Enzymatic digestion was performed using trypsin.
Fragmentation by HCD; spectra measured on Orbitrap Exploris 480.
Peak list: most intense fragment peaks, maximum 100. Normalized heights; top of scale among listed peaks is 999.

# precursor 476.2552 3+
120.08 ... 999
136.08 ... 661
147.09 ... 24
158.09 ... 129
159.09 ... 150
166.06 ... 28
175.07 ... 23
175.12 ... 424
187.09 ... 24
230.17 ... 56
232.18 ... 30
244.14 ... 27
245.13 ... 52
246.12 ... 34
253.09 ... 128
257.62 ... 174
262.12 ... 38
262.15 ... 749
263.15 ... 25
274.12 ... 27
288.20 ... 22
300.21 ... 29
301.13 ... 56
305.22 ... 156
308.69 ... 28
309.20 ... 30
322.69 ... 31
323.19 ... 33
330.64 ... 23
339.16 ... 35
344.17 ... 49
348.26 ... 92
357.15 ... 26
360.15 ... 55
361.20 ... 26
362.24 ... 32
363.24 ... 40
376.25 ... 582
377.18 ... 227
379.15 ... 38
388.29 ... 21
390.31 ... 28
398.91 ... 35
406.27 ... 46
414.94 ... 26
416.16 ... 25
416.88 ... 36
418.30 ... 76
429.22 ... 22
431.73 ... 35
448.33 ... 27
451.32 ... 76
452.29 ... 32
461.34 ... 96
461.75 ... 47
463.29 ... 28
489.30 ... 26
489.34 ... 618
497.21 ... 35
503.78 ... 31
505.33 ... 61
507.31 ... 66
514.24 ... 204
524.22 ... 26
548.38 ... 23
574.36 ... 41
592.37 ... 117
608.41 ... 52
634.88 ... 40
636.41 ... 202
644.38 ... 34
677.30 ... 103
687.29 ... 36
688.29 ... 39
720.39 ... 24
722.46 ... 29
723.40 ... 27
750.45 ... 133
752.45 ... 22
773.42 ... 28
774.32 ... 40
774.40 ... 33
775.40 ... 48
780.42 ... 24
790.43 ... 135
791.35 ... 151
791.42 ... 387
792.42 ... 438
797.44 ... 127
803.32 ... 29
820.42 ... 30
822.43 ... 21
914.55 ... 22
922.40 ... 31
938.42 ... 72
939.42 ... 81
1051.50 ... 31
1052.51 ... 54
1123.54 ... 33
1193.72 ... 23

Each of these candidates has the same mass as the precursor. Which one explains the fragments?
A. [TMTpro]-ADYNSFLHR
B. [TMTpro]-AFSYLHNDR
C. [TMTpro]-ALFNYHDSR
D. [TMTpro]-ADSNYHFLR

C - [TMTpro]-ALFNYHDSR.

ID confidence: 0.99
Fragment matches:
  175.12 y1
  262.15 y2
  377.18 y3
  514.24 y4
  257.62 y4^2+
  677.30 y5
  339.16 y5^2+
  791.35 y6
  938.42 y7
  1051.50 y8
  376.25 b1
  489.34 b2
  636.41 b3
  750.45 b4
  158.09 y1-NH3
  244.14 y2-H2O
  245.13 y2-NH3
  360.15 y3-NH3
  497.21 y4-NH3
  330.64 y5-NH3^2+
  774.32 y6-NH3
  348.26 a1
  461.34 a2
  608.41 a3
  722.46 a4
  253.09 int. HD
  262.12 int. FN
  301.13 int. YH
  416.16 int. YHD
  120.08 imm. F
  136.08 imm. Y
  305.22 cleaved tag
  939.42 y7 13C